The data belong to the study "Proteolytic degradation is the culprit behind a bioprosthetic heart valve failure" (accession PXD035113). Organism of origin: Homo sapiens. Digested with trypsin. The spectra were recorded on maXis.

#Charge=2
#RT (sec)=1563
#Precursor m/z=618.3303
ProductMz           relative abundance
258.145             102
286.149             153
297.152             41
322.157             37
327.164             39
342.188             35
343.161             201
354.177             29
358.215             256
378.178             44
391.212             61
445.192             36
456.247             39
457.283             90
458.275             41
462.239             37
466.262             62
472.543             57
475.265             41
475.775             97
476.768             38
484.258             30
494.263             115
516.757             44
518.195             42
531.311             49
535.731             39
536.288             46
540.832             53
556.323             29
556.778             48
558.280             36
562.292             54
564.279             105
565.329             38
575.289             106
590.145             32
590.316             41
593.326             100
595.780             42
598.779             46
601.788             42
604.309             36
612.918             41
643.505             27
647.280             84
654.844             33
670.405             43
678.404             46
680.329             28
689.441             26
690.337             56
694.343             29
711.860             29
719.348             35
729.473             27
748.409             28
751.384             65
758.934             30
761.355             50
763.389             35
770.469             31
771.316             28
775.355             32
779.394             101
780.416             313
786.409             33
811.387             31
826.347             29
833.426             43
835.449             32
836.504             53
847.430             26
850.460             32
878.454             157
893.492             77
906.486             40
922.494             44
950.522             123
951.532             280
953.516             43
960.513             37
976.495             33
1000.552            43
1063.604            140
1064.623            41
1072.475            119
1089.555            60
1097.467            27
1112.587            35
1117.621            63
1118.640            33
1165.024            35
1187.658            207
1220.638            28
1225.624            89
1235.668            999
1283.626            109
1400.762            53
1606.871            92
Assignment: [Carbamidomethyl]-DLGIWHVPNK
ID confidence: 0.65
Other possibilities: D[Carbamidomethyl]LGIWHVPNK (0.25)
These differ only in where the modification sits.
Observed mass: 1234.646 Da
Labelled peaks for the first candidate: 258.145 (a2) | 343.161 (b3) | 358.215 (y3) | 456.247 (b4) | 457.283 (y4) | 763.389 (y6-NH3) | 779.394 (b6) | 780.416 (y6) | 850.460 (a7) | 878.454 (b7) | 893.492 (y7) | 950.522 (y8) | 1063.604 (y9) | 1089.555 (b9)